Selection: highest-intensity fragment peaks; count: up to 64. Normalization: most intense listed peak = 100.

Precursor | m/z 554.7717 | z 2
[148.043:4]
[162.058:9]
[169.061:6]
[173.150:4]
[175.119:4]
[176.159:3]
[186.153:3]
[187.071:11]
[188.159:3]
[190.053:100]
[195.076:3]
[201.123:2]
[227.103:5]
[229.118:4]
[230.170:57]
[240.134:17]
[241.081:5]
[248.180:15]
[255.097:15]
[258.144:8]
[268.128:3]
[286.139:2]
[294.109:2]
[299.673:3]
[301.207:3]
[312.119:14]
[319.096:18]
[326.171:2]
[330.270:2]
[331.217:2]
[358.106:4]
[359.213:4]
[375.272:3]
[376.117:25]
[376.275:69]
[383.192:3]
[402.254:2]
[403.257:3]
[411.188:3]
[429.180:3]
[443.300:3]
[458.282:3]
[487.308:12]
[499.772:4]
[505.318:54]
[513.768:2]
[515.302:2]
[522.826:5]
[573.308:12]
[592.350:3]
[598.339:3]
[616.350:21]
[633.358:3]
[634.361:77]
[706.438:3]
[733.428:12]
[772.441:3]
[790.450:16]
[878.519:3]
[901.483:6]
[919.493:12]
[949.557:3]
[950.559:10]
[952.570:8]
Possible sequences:
1) (ac)-M(ox)EGVEEK(tmt) [almost certain, 99%]
PTMs: acetylation on the N-terminus, oxidation on M1 and a TMT 6/10/11-plex tag on K7
Molecular formula: C43[13C]4H78N9[15N]O18S
Cleavages seen: 6 of 6
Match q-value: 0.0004
Protein's organism: Homo sapiens
Neutral mass: 1107.529 Da
Order not shown by the fragments: none
Annotation:
mz,ion
162.06,a1
169.06,internal EG-H2O
187.07,internal EG
190.05,b1
201.12,internal VE-CO
229.12,internal VE
230.17,intact tag
255.10,b2-CH4SO
268.13,internal EGV-H2O
286.14,internal EGV
312.12,b3-CH4SO
319.10,b2
358.11,b3-H2O
376.12,b3
376.28,y1
411.19,b4-CH4SO
487.31,y2-H2O
505.32,y2
616.35,y3-H2O
634.36,y3
733.43,y4
772.44,y5-H2O
790.45,y5
901.48,y6-H2O
919.49,y6

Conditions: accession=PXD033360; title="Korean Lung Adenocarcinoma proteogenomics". Sample origin: Homo sapiens. Sample details: material: lung tissue; clinical group: never-smoker lung adenocarcinoma without EGFR or ALK alteration; extract: tryptic peptides, high-pH reversed-phase fraction, global proteome; fraction: 22. The digest was prepared with trypsin. Acquisition: HCD on Q Exactive.